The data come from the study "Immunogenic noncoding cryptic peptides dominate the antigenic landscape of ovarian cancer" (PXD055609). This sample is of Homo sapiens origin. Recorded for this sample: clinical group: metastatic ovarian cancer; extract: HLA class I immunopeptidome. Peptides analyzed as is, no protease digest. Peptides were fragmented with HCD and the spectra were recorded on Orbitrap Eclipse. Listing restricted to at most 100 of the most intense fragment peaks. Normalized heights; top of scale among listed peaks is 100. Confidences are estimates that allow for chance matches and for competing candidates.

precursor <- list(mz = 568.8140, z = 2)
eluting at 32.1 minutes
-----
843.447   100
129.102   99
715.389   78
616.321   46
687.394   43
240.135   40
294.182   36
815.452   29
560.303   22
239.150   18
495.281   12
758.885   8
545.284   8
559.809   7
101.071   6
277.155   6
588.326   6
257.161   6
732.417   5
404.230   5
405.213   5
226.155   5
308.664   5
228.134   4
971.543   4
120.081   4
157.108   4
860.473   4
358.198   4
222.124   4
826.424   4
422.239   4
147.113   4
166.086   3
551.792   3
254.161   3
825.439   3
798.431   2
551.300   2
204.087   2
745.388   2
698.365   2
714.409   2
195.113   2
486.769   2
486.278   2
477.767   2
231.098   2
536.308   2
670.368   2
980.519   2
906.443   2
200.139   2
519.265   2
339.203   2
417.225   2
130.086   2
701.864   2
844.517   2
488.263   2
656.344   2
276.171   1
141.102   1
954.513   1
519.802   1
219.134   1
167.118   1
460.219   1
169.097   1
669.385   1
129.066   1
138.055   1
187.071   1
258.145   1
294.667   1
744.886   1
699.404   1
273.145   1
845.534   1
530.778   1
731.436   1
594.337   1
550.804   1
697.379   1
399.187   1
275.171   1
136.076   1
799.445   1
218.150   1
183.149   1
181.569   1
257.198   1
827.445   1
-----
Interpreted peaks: y1 at 166.09, y2 at 294.18, y3 at 422.24, y9 at 980.52, b2 at 254.16, b3 at 417.23, b4 at 488.26, b5 at 545.28, b5^2 at 273.15, b6 at 616.32, b6^2 at 308.66, b7 at 715.39, b7^2 at 358.20, b8 at 843.45, b9 at 971.54, b9^2 at 486.28, y2-H2O at 276.17, y2-NH3 at 277.16, y3-H2O at 404.23, y3-NH3 at 405.21, b7-H2O at 697.38, b7-NH3 at 698.37, b8-H2O at 825.44, b8-NH3 at 826.42, b9-NH3 at 954.51, a6 at 588.33, a7 at 687.39, a8 at 815.45, precursor-H2O^2 at 559.81, precursor-NH3^2 at 560.30, int(AG) at 129.07, int(VQ-CO) at 200.14, int(VQ) at 228.13, int(QK) at 257.16, int(PYAGA) at 460.22, immonium Q at 101.07, immonium F at 120.08, immonium Y at 136.08
Putative peptide: RPYAGAVQKF
How sure: near certain
Next best: none in contention
Mods: none
Mass error: -0.3 ppm
Share of listed intensity explained: 63%
Backbone bonds with an ion: 9 of 9
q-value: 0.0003
Protein: Winged helix repair factor 1 (WHR1, P49842)
Precursor neutral mass: 1135.613 Da
Order not fixed by the main ion series: none